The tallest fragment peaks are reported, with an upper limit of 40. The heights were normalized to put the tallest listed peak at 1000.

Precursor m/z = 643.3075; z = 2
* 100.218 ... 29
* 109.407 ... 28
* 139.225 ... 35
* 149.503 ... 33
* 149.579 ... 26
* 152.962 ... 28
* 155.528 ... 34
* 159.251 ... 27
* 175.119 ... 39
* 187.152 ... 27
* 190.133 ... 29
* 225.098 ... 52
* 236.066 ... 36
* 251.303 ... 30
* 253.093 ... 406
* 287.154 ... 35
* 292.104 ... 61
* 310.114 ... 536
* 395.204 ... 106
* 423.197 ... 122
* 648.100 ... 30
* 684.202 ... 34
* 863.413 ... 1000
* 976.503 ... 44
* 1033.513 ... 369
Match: DHGLPGYNAWR [0.90]
Calculated mass: 1284.6000 Da; Backbone bonds with an ion: 4 of 10; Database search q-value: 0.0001; Neutral mass: 1284.600 Da
Annotated peaks:
| m/z | ion |
|---|---|
| 863.413 | y7+ |
| 310.114 | b3+ |
| 253.093 | b2+ |
| 1033.513 | y9+ |
| 423.197 | b4+ |
| 395.204 | a4+ |
| 292.104 | b3-H2O+ |
| 225.098 | a2+ |
| 976.503 | y8+ |
| 175.119 | y1+ |

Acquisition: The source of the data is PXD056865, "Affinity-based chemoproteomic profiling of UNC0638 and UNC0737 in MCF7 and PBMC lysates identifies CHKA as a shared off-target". Sample origin: Homo sapiens. Conditions of this sample: strain: peripheral blood mononuclear cells; material: whole cell lysate; extract: affinity pull-down on immobilised UNC0965 (biotinylated UNC0638). Proteins were cut into peptides with trypsin. Mass spectrometer: Q Exactive. Fragment m/z values are singly charged equivalents where a charge could be assigned, and as recorded otherwise.